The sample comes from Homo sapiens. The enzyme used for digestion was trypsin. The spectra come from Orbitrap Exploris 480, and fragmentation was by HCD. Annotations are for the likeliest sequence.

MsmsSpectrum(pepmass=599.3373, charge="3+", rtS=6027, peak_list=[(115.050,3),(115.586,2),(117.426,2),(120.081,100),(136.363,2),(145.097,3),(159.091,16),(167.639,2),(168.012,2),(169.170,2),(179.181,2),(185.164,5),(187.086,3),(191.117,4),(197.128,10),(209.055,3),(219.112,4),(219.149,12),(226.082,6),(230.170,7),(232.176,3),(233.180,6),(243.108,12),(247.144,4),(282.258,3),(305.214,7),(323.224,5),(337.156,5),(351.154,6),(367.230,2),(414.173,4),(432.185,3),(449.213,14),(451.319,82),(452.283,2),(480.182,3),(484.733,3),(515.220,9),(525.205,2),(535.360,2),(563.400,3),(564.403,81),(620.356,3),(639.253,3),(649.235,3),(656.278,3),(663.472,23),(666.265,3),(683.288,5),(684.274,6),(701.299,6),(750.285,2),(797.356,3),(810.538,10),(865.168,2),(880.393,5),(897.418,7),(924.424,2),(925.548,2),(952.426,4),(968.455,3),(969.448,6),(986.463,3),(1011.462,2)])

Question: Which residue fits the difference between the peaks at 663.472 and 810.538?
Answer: Observed difference: 147.066. Matching residue: phenylalanine (F). Residue mass: 147.068.

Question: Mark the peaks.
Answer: 451.319 is y1 | 564.403 is y2 | 663.472 is y3 | 810.538 is y4 | 243.108 is b2 | 414.173 is b4 | 515.220 is b5 | 701.299 is b6 | 986.463 is b9 | 226.082 is b2-NH3 | 683.288 is b6-H2O | 684.274 is b6-NH3 | 797.356 is b7-NH3 | 897.418 is b8-H2O | 968.455 is b9-H2O | 969.448 is b9-NH3 | 191.117 is int(AF-CO) | 219.112 is int(AF) | 219.149 is int(FV-CO) | 247.144 is int(FV) | 120.081 is immonium F | 159.091 is immonium W | 305.214 is intact tag

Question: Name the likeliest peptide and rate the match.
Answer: NQGNTWLTAFVLK(tmtpro) (secure)

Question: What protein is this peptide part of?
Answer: Pregnancy zone protein (PZP, P20742), residues 1041 to 1053 (not unique: other genes encoding it, 1).

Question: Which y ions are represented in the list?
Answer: y1, y2, y3 and y4.

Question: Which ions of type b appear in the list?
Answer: b2, b4, b5, b6 and b9.